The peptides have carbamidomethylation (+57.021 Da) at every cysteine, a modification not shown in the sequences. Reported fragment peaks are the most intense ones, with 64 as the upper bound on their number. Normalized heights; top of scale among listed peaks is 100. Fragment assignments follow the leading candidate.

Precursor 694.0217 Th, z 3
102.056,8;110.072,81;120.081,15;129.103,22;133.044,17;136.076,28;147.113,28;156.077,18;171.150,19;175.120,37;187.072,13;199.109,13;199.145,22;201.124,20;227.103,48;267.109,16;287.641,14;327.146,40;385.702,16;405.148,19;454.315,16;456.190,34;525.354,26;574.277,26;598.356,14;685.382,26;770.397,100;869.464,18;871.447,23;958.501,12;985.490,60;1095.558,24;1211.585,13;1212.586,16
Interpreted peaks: y6 (770.397); imm H (110.072); b9 (985.490); internal PE (227.103); y1 (175.120); b6 (685.382); y4 (574.277); b5 (525.354); y9 (1095.558); b8 (871.447); internal VV (199.145); internal VV-28 (171.150); y7 (869.464); imm C(cam) (133.044); b4 (454.315); b11 iso1 (1212.586); y6^2+ (385.702); imm F (120.081); y4^2+ (287.641); internal EG (187.072); b11 (1211.585); internal PE-28 (199.109); imm E (102.056)
Plausible peptides:
* RVVVACEGNPEVPVHFDR - 99%
PTMs: only the fixed ones
Elemental formula: C90H142N28O27S
Calculated mass: 2079.0320 Da
Precursor mass error: +5.4 ppm
From protein: Ribonuclease 4 (RNASE4, W0UVF5)
Protein positions: 130-147
Protein's organism: Equus caballus
Order taken from the database: R1-V4, E7-G8, P10-E11, P13-V14, H15-D17

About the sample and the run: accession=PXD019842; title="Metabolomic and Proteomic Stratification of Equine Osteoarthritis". Sample organism: Equus caballus. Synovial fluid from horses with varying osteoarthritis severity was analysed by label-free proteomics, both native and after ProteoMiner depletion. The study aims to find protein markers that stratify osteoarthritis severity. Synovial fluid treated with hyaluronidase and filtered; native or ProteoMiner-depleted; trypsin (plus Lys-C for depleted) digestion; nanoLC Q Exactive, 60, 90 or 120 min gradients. Conditions of this sample: material: synovial fluid; extract: ProteoMiner depleted. The protease here was trypsin. Acquisition was done on Q Exactive.